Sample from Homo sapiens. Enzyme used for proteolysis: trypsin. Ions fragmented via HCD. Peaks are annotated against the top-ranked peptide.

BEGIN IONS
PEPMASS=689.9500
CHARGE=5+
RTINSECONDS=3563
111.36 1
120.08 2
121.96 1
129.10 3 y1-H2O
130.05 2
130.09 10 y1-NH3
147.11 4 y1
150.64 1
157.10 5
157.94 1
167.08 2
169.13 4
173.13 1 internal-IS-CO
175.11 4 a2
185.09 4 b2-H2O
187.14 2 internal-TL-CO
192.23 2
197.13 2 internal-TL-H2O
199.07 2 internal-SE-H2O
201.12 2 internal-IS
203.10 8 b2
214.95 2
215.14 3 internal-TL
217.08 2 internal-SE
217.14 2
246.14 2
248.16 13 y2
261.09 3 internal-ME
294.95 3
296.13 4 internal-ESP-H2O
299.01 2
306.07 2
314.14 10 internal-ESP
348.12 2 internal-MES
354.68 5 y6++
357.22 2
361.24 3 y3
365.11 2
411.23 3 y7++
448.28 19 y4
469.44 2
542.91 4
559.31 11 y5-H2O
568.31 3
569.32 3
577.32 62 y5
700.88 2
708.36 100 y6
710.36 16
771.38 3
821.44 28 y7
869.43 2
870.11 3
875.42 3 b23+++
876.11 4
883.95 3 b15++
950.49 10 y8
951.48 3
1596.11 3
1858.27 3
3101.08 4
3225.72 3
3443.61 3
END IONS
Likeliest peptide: TTSNTLHYIHIEQLDKISESPSEIMESLTK via the M+1 peak
Probability: 0.85
Mods: none
Elemental formula: C149H242N38O53S
Theoretical neutral mass: 3443.7130 Da
Source protein: E3 ubiquitin-protein ligase HUWE1 (HUWE1, Q7Z6Z7)
Protein positions: 216-245
Organism: Homo sapiens
Observed mass: 3444.714 Da (M+1 peak)